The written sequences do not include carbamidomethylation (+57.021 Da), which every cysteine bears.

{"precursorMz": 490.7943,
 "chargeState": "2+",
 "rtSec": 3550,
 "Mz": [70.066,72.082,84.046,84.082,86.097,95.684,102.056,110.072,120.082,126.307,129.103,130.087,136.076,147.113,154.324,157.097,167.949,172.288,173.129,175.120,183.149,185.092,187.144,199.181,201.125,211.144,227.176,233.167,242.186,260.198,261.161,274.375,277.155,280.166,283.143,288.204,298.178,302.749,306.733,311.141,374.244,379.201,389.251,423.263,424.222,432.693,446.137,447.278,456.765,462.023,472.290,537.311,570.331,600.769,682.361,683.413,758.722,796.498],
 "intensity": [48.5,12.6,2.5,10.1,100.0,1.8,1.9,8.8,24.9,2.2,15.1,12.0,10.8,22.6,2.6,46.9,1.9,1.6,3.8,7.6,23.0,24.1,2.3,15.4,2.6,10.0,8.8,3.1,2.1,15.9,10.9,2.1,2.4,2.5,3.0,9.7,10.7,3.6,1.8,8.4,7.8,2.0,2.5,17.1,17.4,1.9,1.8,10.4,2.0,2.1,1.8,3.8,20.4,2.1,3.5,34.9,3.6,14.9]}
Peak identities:
y1: 147.113
y2: 260.198
y3: 423.263
y4: 570.331
y5: 683.413
y6: 796.498
y7 2+: 447.278
b2: 185.092
b3: 298.178
y1-H2O: 129.103
y1-NH3: 130.087
y2-H2O: 242.186
y4-NH3 2+: 277.155
b3-H2O: 280.166
a2: 157.097
int(PI-CO): 183.149
int(II-CO): 199.181
int(PI): 211.144
int(II): 227.176
int(IF-CO): 233.167
int(IF): 261.161
int(FY-CO): 283.143
int(FY): 311.141
int(IIF): 374.244
int(IFY): 424.222
int(IIFY): 537.311
imm P: 70.066
imm K-NH3: 84.082
imm L/I: 86.097
imm F: 120.082
imm Y: 136.076
Peptide call: SPIIFYLK
Conf.: 0.99
Modifications: none
Molecular formula: C50H77N9O11
Calculated mass: 979.5743 Da
Error: -0.2 ppm
Cleavages seen: 7 of 7
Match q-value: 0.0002

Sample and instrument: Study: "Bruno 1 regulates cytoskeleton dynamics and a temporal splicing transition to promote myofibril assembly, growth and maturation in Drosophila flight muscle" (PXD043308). This sample is of Drosophila melanogaster origin. Conditions of this sample: material: flight muscle. Proteins were proteolysed with trypsin. Mass spectrometer: Q Exactive HF. Fragmentation method: HCD.